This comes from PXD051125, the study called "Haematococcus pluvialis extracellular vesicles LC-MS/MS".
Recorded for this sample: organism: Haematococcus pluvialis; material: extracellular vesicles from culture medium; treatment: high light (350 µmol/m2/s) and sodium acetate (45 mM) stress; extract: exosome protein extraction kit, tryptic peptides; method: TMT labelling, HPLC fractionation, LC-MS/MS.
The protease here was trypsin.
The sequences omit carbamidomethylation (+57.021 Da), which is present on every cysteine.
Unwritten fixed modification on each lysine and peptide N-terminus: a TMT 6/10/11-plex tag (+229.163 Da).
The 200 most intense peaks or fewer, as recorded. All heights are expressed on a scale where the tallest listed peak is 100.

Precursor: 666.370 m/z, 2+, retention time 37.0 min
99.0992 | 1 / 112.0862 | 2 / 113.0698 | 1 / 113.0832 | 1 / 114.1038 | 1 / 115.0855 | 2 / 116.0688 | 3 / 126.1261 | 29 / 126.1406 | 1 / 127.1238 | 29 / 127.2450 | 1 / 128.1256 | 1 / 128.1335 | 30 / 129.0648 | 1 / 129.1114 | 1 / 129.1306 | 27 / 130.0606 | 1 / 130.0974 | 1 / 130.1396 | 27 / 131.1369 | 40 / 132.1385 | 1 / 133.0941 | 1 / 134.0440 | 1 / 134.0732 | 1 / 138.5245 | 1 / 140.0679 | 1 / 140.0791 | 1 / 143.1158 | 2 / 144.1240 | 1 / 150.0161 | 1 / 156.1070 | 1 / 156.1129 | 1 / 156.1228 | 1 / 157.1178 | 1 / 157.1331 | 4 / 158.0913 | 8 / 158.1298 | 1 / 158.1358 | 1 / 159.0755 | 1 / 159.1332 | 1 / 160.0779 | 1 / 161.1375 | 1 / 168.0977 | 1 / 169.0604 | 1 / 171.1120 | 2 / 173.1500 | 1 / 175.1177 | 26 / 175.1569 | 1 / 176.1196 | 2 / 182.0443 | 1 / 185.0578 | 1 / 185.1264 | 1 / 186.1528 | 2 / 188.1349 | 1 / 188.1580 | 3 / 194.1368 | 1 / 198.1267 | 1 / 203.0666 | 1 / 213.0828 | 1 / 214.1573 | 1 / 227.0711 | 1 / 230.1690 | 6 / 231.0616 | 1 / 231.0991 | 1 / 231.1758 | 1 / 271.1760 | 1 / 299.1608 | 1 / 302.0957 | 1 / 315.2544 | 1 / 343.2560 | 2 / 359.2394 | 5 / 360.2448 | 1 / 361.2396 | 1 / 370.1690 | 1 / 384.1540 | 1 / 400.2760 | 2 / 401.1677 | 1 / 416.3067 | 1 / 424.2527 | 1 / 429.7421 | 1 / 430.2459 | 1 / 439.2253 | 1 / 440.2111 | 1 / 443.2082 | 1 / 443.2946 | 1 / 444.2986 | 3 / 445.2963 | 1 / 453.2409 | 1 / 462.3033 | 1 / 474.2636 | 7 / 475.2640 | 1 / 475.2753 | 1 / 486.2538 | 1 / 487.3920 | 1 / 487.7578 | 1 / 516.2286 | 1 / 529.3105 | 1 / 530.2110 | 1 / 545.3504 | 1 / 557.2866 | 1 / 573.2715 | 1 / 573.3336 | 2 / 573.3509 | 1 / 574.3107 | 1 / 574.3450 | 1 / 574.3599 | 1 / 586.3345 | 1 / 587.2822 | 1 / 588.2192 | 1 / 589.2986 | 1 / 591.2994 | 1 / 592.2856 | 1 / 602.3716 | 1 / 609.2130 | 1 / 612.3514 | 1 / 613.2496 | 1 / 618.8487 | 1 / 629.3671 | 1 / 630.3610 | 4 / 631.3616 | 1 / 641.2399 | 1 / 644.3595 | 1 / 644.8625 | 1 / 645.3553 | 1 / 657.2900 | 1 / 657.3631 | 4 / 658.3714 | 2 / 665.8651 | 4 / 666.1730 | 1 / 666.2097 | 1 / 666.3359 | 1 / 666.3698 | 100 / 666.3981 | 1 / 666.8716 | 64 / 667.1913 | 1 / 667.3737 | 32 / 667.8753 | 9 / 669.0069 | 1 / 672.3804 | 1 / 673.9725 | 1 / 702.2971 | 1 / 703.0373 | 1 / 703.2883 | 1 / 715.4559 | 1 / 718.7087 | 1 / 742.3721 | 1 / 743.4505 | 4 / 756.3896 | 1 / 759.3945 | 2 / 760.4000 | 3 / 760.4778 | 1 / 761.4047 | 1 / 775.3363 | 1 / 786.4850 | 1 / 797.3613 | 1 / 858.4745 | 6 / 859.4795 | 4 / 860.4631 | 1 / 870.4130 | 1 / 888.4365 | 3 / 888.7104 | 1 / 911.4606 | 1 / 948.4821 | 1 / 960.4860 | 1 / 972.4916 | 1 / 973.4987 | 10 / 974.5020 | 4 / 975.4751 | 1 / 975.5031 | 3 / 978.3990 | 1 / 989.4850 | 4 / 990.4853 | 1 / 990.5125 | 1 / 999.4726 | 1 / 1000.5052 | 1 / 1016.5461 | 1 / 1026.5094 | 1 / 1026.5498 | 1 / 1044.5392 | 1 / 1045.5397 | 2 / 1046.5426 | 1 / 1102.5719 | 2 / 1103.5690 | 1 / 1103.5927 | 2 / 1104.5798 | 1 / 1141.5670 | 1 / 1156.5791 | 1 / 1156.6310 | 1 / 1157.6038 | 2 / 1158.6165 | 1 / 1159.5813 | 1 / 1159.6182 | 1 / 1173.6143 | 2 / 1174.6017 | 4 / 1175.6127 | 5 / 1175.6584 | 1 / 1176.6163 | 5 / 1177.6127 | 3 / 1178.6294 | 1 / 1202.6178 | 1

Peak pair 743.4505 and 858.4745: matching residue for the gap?
Observed difference: 115.0240. Matching residue: aspartate (D). Residue mass: 115.0269.

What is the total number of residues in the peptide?
The peptide has 10 residues.

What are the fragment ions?
175.12 (y1 +R), 359.24 (y3 +AL), 474.26 (y4 +D), 589.30 (y5 +D), 759.39 (y7 +GL), 888.44 (y8 +E), 989.49 (y9 +T), 343.26 (b1 +L), 444.30 (b2 +T), 573.35 (b3 +E), 630.36 (b4 +G), 743.45 (b5 +L), 858.47 (b6 +D), 973.50 (b7 +D), 1044.54 (b8 +A), 1157.60 (b9 +L), 158.09 (y1-17), 271.18 (y2-17), 742.37 (y7-17), 870.41 (y8-18), 612.35 (b4-18), 1026.51 (b8-18), 315.25 (a1), 416.31 (a2), 545.35 (a3), 602.37 (a4), 715.46 (a5), 1016.55 (a8), 657.36 (precursor-18^2+), 666.37 (precursor^2+), 143.12 (GL-28 internal), 157.13 (AL-28 internal), 171.11 (GL internal), 185.13 (AL internal), 203.07 (DD-28 internal), 231.06 (DD internal), 302.10 (DDA internal), 401.17 (GLDD internal), 112.09 (R-17 immonium), 129.11 (R immonium), 230.17 (cleaved tag), 126.13 (reporter ion), 127.12 (reporter ion), 128.13 (reporter ion), 128.13 (reporter ion), 129.13 (reporter ion), 130.14 (reporter ion), 131.14 (reporter ion), 132.14 (reporter ion 13C), 158.14 (AL-28 internal 13C), 176.12 (y1 13C), 360.24 (y3 13C), 475.26 (y4 13C), 631.36 (b4 13C), 666.87 (precursor^2+ 13C), 667.37 (precursor^2+ 13C2), 667.88 (precursor^2+ 13C3), 859.48 (b6 13C), 974.50 (b7 13C), 975.50 (b7 13C2), 990.49 (y9 13C), 1158.62 (b9 13C), 1159.62 (b9 13C2)

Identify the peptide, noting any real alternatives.
* LTEGLDDALR, 99%

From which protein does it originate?
Uncharacterized protein (HaLaN_15924, A0A699Z8R1, Haematococcus lacustris), residues 391 to 400.

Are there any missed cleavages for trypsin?
No, none.